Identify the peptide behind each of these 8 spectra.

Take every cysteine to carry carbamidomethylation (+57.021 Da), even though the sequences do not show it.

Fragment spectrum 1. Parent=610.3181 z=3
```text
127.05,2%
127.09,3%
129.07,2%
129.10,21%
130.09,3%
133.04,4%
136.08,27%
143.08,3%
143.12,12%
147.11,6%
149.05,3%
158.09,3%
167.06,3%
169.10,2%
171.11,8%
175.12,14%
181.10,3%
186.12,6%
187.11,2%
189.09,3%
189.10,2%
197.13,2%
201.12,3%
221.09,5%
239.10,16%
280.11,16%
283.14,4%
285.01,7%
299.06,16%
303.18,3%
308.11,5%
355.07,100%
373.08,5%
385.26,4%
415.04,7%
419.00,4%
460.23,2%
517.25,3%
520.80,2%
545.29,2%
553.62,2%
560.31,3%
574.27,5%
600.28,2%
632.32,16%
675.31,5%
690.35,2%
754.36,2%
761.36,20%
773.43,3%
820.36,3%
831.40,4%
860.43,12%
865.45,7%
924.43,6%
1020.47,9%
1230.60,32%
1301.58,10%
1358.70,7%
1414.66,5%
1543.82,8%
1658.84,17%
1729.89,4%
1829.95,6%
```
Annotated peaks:
175.12 → y1
385.26 → y3
545.29 → y4
632.32 → y5
761.36 → y6
860.43 → y7
1020.47 → y8
1230.60 → y10
1358.70 → y11
1543.82 → y13
1658.84 → y14
553.62 → y14+++
1729.89 → y15
865.45 → y15++
171.11 → b2
158.09 → y1-NH3
143.12 → a2
133.04 → imm. C(cam)
Match: VADGKKPICVESCPLR [99%]
Calculated monoisotopic mass: 1827.9335 Da | Mass error: -0.6 ppm

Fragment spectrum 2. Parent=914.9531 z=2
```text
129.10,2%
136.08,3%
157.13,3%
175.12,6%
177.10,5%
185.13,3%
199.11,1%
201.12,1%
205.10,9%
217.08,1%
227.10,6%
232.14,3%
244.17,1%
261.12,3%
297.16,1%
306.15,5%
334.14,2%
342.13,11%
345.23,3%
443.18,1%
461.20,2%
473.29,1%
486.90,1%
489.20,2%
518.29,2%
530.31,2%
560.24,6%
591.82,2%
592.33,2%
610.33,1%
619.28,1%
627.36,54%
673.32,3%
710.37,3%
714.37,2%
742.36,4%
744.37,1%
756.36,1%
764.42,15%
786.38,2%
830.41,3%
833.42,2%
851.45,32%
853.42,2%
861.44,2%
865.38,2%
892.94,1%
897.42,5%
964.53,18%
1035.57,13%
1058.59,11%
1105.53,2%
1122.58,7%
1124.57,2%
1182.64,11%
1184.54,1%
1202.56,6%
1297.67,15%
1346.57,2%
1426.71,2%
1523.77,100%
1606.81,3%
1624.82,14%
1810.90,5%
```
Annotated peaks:
175.12 → y1
232.14 → y2
345.23 → y3
473.29 → y5
530.31 → y6
627.36 → y7
764.42 → y8
851.45 → y9
964.53 → y10
1035.57 → y11
518.29 → y11++
1182.64 → y12
591.82 → y12++
1297.67 → y13
1426.71 → y14
1523.77 → y15
1624.82 → y16
205.10 → b2
306.15 → b3
865.38 → b8
1202.56 → b11
610.33 → y7-NH3
1606.81 → y16-H2O
1184.54 → b11-H2O
177.10 → a2
157.13 → internal-AL-CO
185.13 → internal-AL
199.11 → internal-TP
201.12 → internal-LS
227.10 → internal-PE
334.14 → internal-DFA
342.13 → internal-PED
443.18 → internal-TPED
489.20 → internal-PEDF
560.24 → internal-PEDFA
673.32 → internal-PEDFAL
592.33 → y12++ isotope
Match: GFTPEDFALSHPGGALGR [99%]
Calculated monoisotopic mass: 1827.8904 Da | Mass error: +0.7 ppm

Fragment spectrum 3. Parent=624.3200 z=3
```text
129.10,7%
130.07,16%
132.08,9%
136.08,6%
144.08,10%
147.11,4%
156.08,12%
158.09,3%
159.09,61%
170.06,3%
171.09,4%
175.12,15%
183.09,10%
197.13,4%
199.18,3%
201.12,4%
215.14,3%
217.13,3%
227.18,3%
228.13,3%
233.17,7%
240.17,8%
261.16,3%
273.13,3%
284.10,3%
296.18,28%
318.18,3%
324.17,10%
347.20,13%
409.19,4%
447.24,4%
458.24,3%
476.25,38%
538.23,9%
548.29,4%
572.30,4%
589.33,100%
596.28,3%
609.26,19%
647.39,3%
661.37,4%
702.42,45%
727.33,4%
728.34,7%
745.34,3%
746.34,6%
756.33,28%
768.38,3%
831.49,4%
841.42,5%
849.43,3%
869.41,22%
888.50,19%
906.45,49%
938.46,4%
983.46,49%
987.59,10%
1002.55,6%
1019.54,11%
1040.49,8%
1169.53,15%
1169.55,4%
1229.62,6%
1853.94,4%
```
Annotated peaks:
175.12 → y1
347.20 → y3
476.25 → y4
589.33 → y5
702.42 → y6
888.50 → y7
409.19 → b4
538.23 → b5
609.26 → b6
756.33 → b7
869.41 → b8
983.46 → b9
1169.53 → b10
158.09 → y1-NH3
458.24 → y4-H2O
728.34 → a7
841.42 → a8
199.18 → internal-LL-CO
227.18 → internal-LL
228.13 → internal-LN
233.17 → internal-FL-CO
261.16 → internal-FL
159.09 → imm. W
Match: AAEHEAFLNWLLETAR [99%]
Calculated monoisotopic mass: 1869.9373 Da | Mass error: +0.4 ppm | Protein match: Nuclease SbcCD subunit D (sbcD, A0A330G878)

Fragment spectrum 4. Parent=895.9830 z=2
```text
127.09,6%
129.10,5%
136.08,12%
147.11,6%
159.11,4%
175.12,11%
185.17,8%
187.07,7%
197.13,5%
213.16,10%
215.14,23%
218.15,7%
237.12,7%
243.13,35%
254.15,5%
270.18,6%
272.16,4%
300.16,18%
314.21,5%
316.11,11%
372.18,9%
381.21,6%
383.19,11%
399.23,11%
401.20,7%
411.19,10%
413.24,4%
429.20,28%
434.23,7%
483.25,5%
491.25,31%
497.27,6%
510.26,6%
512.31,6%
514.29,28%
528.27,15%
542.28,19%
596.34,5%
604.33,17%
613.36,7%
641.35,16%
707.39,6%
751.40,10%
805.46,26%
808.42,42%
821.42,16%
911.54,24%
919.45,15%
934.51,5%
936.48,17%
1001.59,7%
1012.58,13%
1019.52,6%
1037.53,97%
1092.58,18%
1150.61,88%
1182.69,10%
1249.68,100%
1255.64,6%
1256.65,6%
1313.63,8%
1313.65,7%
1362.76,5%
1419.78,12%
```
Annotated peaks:
147.11 → y1
218.15 → y2
434.23 → y4
491.25 → y5
604.33 → y6
751.40 → y7
808.42 → y8
936.48 → y9
1037.53 → y10
1150.61 → y11
1249.68 → y12
1362.76 → y13
1419.78 → y14
243.13 → b2
372.18 → b3
429.20 → b4
542.28 → b5
641.35 → b6
129.10 → y1-H2O
919.45 → y9-NH3
1019.52 → y10-H2O
510.26 → y10-H2O++
411.19 → b4-H2O
215.14 → a2
401.20 → a4
514.29 → a5
613.36 → a6
185.17 → internal-IV-CO
187.07 → internal-EG
213.16 → internal-IV
270.18 → internal-GIV
300.16 → internal-EGI
314.21 → internal-VIT
316.11 → internal-EEG
399.23 → internal-EGIV
Match: LEEGIVITQGFIGSEAK [99%]
Calculated monoisotopic mass: 1789.9462 Da | Mass error: +2.9 ppm | Protein match: Aspartokinase (lysC, A0A144RNX9)

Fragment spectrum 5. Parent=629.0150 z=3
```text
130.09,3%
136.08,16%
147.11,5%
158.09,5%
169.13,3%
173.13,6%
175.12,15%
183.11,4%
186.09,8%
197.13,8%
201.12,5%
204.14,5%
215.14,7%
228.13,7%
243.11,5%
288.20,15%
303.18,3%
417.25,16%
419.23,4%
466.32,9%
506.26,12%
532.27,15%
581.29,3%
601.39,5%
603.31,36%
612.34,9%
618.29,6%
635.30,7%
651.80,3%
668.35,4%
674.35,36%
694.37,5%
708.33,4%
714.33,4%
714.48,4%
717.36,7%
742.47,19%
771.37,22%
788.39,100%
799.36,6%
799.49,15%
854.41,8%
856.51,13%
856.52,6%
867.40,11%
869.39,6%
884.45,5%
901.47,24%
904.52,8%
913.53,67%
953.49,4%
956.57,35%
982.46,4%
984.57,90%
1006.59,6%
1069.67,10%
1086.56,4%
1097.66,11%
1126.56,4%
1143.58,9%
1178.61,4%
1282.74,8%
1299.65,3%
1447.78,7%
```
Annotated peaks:
175.12 → y1
288.20 → y2
417.25 → y3
532.27 → y4
603.31 → y5
674.35 → y6
788.39 → y7
901.47 → y8
1086.56 → y11
1143.58 → y12
466.32 → b4
742.47 → b6
799.49 → b7
856.51 → b8
913.53 → b9
984.57 → b10
1097.66 → b11
1282.74 → b13
158.09 → y1-NH3
771.37 → y7-NH3
884.45 → y8-NH3
1126.56 → y12-NH3
714.48 → a6
956.57 → a10
1069.67 → a11
169.13 → internal-PV-CO
186.09 → internal-NA
197.13 → internal-PV
228.13 → internal-IN
243.11 → internal-GGGA
136.08 → imm. Y
Match: RPVLYLGGGAINAADEIR [99%]
Calculated monoisotopic mass: 1884.0217 Da | Mass error: +0.8 ppm

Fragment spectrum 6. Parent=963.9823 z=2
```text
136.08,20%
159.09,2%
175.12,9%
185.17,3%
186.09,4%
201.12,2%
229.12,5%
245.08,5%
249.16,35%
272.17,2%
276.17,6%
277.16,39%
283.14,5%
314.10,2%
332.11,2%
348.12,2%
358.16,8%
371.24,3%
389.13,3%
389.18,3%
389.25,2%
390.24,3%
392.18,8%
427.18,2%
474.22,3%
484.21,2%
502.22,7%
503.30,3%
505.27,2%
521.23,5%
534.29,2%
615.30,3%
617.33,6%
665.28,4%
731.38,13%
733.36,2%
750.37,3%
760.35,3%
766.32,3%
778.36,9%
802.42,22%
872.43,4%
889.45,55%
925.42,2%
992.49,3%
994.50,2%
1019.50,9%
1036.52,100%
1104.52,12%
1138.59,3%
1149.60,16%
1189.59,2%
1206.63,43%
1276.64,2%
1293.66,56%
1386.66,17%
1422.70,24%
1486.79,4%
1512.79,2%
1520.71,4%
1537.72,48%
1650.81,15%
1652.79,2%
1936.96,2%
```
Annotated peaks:
175.12 → y1
276.17 → y2
389.25 → y3
503.30 → y4
617.33 → y5
731.38 → y6
802.42 → y7
889.45 → y8
1036.52 → y9
1149.60 → y10
1206.63 → y11
1293.66 → y12
1422.70 → y13
1537.72 → y14
1650.81 → y15
277.16 → b2
390.24 → b3
505.27 → b4
778.36 → b7
371.24 → y3-H2O
872.43 → y8-NH3
1019.50 → y9-NH3
1189.59 → y11-NH3
1276.64 → y12-NH3
760.35 → b7-H2O
1520.71 → b14-H2O
249.16 → a2
750.37 → a7
186.09 → internal-AN
201.12 → internal-ID-CO
229.12 → internal-ID
245.08 → internal-DE
314.10 → internal-DES-H2O
332.11 → internal-DES
358.16 → internal-IDE
389.13 → internal-DESG
392.18 → internal-YID
521.23 → internal-YIDE
136.08 → imm. Y
Match: IYIDESGIFSANNNLTR [99%]
Calculated monoisotopic mass: 1925.9483 Da | Mass error: +0.9 ppm | Protein match: DUF3800 domain-containing protein (HWQ14_16310, A0A7H8UGT1)

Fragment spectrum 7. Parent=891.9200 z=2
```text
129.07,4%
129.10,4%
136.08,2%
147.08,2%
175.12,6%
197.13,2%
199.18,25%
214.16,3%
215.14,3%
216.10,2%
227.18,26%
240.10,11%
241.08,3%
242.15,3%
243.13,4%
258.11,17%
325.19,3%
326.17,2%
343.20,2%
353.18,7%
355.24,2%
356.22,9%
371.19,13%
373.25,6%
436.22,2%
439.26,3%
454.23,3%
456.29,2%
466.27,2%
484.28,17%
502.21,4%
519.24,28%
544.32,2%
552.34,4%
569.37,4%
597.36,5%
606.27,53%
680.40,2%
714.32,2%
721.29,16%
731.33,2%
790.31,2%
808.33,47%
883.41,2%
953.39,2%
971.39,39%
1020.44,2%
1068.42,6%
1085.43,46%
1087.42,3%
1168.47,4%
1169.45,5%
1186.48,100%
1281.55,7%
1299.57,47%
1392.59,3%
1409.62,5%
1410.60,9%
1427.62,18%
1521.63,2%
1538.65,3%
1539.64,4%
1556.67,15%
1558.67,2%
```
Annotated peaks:
175.12 → y1
519.24 → y4
606.27 → y5
721.29 → y6
808.33 → y7
971.39 → y8
1085.43 → y9
1186.48 → y10
1299.57 → y11
1427.62 → y12
714.32 → y12++
1556.67 → y13
227.18 → b2
356.22 → b3
484.28 → b4
597.36 → b5
502.21 → y4-NH3
790.31 → y7-H2O
1068.42 → y9-NH3
1168.47 → y10-H2O
1169.45 → y10-NH3
1281.55 → y11-H2O
1409.62 → y12-H2O
1410.60 → y12-NH3
1538.65 → y13-H2O
1539.64 → y13-NH3
466.27 → b4-H2O
680.40 → b6-H2O
199.18 → a2
456.29 → a4
569.37 → a5
883.41 → parent-NH3++
197.13 → internal-LT-H2O
214.16 → internal-QL-CO
215.14 → internal-LT
216.10 → internal-TN
240.10 → internal-EQ-H2O
242.15 → internal-QL
243.13 → internal-LE
258.11 → internal-EQ
325.19 → internal-QLT-H2O
343.20 → internal-QLT
353.18 → internal-LEQ-H2O
371.19 → internal-LEQ
136.08 → imm. Y
Match: LLEQLTNYSDSPSCR [99%]
Calculated monoisotopic mass: 1781.8254 Da | Mass error: +0.0 ppm | Protein match: Bifunctional glucose-1-phosphatase/inositol phosphatase (agp, A0A7H8UID6)

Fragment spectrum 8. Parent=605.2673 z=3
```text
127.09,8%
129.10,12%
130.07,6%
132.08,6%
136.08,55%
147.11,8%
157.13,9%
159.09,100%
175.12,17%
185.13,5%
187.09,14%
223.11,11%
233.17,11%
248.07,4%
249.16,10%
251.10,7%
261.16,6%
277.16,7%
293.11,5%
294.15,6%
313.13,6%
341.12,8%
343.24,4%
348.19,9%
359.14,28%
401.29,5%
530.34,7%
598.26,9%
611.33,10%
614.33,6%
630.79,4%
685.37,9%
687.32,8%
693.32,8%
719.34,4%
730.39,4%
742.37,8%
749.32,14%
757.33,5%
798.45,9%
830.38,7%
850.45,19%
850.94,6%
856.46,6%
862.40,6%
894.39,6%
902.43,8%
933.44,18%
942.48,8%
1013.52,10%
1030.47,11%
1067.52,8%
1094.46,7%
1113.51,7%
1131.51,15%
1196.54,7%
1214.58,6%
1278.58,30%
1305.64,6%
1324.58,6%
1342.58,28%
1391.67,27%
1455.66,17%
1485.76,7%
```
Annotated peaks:
147.11 → y1
294.15 → y2
757.33 → y6
894.39 → y7
1094.46 → y9
598.26 → y10++
1342.58 → y11
1455.66 → y12
359.14 → b3
687.32 → b12++
129.10 → y1-H2O
693.32 → y6-CH4SO
830.38 → y7-CH4SO
1030.47 → y9-CH4SO
1131.51 → y10-CH4SO
1278.58 → y11-CH4SO
1324.58 → y11-H2O
1391.67 → y12-CH4SO
719.34 → y12-H2O++
341.12 → b3-H2O
159.09 → imm. W
Match: DGWLFTAEHTQSM[+15.9949]M[+15.9949]K [99%]
Calculated monoisotopic mass: 1812.7811 Da | Mass error: -0.6 ppm | Protein match: Maltoporin (lamB, A0AAW6NPT5)

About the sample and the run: The biological source of the sample is Enterobacter cloacae. Cleaved with trypsin. Acquisition instrument: Q Exactive Plus. Multiply charged fragments may be listed at their singly charged m/z, since the data were charge-deconvoluted.